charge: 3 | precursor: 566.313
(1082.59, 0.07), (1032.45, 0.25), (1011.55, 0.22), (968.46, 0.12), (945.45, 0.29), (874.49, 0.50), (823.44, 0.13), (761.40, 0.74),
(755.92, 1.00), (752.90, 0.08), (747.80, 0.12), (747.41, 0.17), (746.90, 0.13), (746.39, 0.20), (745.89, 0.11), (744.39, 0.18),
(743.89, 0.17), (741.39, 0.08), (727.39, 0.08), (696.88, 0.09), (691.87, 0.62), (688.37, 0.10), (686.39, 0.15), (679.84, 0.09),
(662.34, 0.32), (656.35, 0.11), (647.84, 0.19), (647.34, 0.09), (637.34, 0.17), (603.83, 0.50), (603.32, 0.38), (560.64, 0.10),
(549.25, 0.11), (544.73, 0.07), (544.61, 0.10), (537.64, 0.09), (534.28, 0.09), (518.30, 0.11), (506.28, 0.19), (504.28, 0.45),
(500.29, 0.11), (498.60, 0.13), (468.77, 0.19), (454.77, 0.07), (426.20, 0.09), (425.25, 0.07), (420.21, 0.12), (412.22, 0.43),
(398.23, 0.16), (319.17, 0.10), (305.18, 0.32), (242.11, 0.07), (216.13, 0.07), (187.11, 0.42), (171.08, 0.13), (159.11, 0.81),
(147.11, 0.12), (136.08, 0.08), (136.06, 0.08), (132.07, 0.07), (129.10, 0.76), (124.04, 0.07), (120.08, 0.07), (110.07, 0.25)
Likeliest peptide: SVKAQTAHIVLEDGTK
Certainty: 99%
PTMs: none | Chemical formula: C73H125N21O25 | Calculated monoisotopic mass: 1695.9155 Da | Share of listed intensity explained: 65% | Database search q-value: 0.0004 | From protein: Carbamoyl-phosphate synthase [ammonia], mitochondrial (CPS1, P31327) | Precursor neutral mass: 1695.917 Da | Order taken from the database: S1-V2, Q5-T6, G14-T15
Fragment assignments: 147.11 -> y1 | 305.18 -> y3 | 420.21 -> y4 | 549.25 -> y5 | 662.34 -> y6 | 761.40 -> y7 | 874.49 -> y8 | 1011.55 -> y9 | 506.28 -> y9²⁺ | 1082.59 -> y10 | 656.35 -> y12²⁺ | 691.87 -> y13²⁺ | 755.92 -> y14²⁺ | 504.28 -> y14³⁺ | 187.11 -> b2 | 686.39 -> b7 | 823.44 -> b8 | 412.22 -> b8²⁺ | 468.77 -> b9²⁺ | 518.30 -> b10²⁺ | 696.88 -> b13²⁺ | 129.10 -> y1-H2O | 647.34 -> y12-H2O²⁺ | 647.84 -> y12-NH3²⁺ | 747.41 -> y14-NH3²⁺ | 159.11 -> a2 | 560.64 -> p-NH3³⁺ | 110.07 -> H immonium

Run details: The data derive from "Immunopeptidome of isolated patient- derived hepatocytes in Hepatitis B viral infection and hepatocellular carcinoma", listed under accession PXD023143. Sampled organism(s): Homo sapiens. Recorded for this sample: extract: HLA-I bound peptides (immunoprecipitation). Prep note: protease digestion skipped. Mass spectrometer: Orbitrap Fusion Lumos. Fragmentation method: HCD.